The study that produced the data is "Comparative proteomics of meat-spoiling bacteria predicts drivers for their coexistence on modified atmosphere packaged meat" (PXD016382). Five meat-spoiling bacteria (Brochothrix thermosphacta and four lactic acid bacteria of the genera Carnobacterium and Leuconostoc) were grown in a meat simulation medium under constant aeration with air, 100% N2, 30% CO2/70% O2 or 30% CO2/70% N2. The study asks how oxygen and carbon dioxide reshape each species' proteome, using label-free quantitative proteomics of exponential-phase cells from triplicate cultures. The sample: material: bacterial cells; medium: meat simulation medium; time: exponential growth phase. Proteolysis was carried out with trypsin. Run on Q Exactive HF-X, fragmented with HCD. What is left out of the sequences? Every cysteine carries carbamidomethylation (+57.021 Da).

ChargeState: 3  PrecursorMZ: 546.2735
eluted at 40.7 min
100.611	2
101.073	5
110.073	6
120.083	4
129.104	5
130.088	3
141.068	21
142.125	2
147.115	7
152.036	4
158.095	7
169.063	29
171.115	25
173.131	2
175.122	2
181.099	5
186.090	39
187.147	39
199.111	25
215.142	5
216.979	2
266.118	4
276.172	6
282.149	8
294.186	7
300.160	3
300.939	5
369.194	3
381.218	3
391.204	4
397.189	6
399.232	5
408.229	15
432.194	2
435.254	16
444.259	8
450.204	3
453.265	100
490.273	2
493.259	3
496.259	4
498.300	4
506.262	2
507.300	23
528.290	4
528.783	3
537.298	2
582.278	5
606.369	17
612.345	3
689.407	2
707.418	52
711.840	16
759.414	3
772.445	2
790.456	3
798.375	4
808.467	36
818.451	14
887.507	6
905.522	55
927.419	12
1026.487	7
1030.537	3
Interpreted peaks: 175.122 -> y1 | 276.172 -> y2 | 506.262 -> y4 | 798.375 -> y6 | 927.419 -> y7 | 1026.487 -> y8 | 582.278 -> y9^2 | 711.840 -> y12^2 | 215.142 -> b2 | 158.095 -> y1-NH3 | 187.147 -> a2 | 110.073 -> Imm-H
Best candidate: TISTAHVEYETETR (95%)
Mods: none; Chemical formula: C69H109N19O27; Theoretical neutral mass: 1635.7740 Da; Share of listed intensity explained: 15%; Cleavages seen: 8 of 13; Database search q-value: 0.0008; Protein match: Elongation factor Tu (tuf, A0A1D2KGU1); Location: 62-75; Protein's organism: Brochothrix thermosphacta; Specificity: one end was not made by the enzyme; Order taken from the database: T1-I2, S3-A5, Y9-E10, T11-E12